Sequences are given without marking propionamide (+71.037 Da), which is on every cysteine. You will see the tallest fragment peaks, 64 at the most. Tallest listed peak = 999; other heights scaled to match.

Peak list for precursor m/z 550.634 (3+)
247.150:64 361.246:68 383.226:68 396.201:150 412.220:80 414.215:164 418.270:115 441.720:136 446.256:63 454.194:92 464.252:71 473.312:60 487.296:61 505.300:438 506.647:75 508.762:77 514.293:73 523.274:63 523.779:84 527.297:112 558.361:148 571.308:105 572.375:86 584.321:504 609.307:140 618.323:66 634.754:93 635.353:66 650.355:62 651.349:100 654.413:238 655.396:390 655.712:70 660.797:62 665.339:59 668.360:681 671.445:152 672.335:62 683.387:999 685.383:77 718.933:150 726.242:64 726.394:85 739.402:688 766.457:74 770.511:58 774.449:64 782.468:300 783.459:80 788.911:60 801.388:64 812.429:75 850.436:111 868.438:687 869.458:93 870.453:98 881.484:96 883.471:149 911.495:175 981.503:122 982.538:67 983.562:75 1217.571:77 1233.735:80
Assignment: LYHLGVVEAYSGLTK
Match probability: 0.99
Not ruled out: none
Modifications: none
Monoisotopic mass: 1648.8825 Da
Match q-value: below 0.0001
Source protein: ATP-dependent RNA helicase A (DHX9, Q08211)
Protein positions: 250-264
Protein's organism: Homo sapiens
Peak annotations:
* 361.246 = y3
* 396.201 = b3-H2O
* 414.215 = b3
* 418.270 = y4
* 487.296 = y5-H2O
* 505.300 = y5
* 527.297 = b4
* 584.321 = b5
* 650.355 = y6-H2O
* 655.396 = a6
* 668.360 = y6
* 683.387 = b6
* 739.402 = y7
* 782.468 = b7
* 850.436 = y8-H2O
* 868.438 = y8
* 911.495 = b8
* 982.538 = b9

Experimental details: Sample source (organism): Homo sapiens. Sample conditions: material: cerebral cortex; clinical group: chronic traumatic encephalopathy; extract: sarkosyl-insoluble fraction. The digest was prepared with trypsin. The spectra were recorded on timsTOF Pro.